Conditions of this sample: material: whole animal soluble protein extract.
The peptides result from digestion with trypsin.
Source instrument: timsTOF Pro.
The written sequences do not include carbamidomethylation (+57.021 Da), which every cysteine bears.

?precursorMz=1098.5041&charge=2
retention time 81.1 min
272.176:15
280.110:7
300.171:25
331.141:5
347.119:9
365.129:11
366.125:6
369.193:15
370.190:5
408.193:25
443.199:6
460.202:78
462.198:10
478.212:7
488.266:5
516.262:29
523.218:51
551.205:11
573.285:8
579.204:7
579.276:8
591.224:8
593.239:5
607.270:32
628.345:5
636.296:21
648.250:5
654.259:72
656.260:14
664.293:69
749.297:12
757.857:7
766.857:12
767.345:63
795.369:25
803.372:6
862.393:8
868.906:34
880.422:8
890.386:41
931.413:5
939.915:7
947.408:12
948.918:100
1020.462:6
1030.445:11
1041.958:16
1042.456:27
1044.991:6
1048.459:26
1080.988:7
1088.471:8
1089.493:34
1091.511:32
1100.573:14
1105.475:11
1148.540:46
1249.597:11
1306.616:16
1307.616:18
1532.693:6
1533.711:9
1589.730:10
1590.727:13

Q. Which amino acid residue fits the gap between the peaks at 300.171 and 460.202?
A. The distance between the peaks is 160.031, which fits the residue mass of cysteine (C) with carbamidomethylation, 160.031.

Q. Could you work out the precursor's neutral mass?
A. 2194.994 Da, i.e. (m/z − 1.00728) × 2.

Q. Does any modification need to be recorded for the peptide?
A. No, nothing to report.

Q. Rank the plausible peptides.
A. IWCFGPEGTGPNLLMDCTK
Probability correct: 99%

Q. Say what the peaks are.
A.
y_17^2+: 948.918
b_3: 460.202
y_5: 654.259
b_5: 664.293
y_6: 767.345
y_4: 523.218
y_10: 1148.540
b_7: 890.386
y_16^2+: 868.906
precursor-H2O^2+: 1089.493
b_4: 607.270
y_9: 1091.511
y_18^2+ iso1: 1042.456
b_9: 1048.459
y_3: 408.193
b_2: 300.171
y_15^2+: 795.369
a_5: 636.296
y_12 iso1: 1307.616
y_12: 1306.616
y_18^2+: 1041.958
a_2: 272.176
y_15 iso1: 1590.727
y_14^2+: 766.857
b_8: 947.408
int(WCFG): 551.205
y_11: 1249.597
int(CFG): 365.129
b_10: 1105.475
b_9-H2O: 1030.445
y_15: 1589.730
int(WC): 347.119
y_7: 880.422
a_4: 579.276
a_7: 862.393
y_17-H2O^2+: 939.915
y_14-H2O^2+: 757.857
a_9: 1020.462
y_14: 1532.693

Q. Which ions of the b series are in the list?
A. b2, b3, b4, b5, b7, b8, b9 and b10.

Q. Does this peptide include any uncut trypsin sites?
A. No.

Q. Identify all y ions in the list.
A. y3, y4, y5, y6, y7, y9, y10, y11, y12, y14, y15, y16, y17 and y18.

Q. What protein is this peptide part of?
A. Elongation factor 2 (XAT740_LOCUS59250, A0A816GID8, Adineta ricciae), residues 220 to 238; number of other genes with the same peptide: 16.